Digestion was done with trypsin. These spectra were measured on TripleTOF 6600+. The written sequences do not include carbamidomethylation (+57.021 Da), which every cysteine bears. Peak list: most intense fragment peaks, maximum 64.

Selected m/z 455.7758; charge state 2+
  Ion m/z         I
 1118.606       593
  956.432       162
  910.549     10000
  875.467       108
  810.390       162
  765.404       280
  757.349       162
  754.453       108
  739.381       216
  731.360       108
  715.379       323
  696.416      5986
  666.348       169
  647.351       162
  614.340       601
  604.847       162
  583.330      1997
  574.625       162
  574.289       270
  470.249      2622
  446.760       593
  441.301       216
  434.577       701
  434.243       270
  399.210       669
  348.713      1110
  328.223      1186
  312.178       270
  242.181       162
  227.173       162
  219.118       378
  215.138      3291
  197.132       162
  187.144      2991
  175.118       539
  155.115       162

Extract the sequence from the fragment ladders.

Since the precursor at m/z 455.7758 has charge 2+, its neutral mass is 909.537 Da.

y fragments, read from the C-terminus, starting with one water and one proton (19.018):
y1 175.118: +156.100 = R
y2 312.178: +137.060 = H
y3 399.210: +87.032 = S
y4 470.249: +71.039 = A
y5 583.330: +113.081 = L/I
y6 696.416: +113.086 = L/I
Gap from the last y ion to MH+: 214.13 = maybe L/I + T; order not shown

b series, read from the N-terminus, beginning at a proton (1.007):
b2 215.138: +214.131 = maybe L/I + T; order not shown
b3 328.223: +113.085 = L/I
b4 441.301: +113.078 = L/I

These steps get as far as [214.131]LLASHR, leaving the gaps open. L = Leu or Ile.

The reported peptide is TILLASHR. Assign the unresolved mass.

214.131: TI, 214.132 by calculation
Calculated mass 909.540 Da; observed 909.537 Da.

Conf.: almost certain, 99%
Matched peaks:
175.118  y1
187.144  a2
197.132  b2-H2O
215.138  b2
227.173  internal-IL
312.178  y2
328.223  b3
348.713  y6^2
399.210  y3
441.301  b4
470.249  y4
583.330  y5
696.416  y6
910.549  p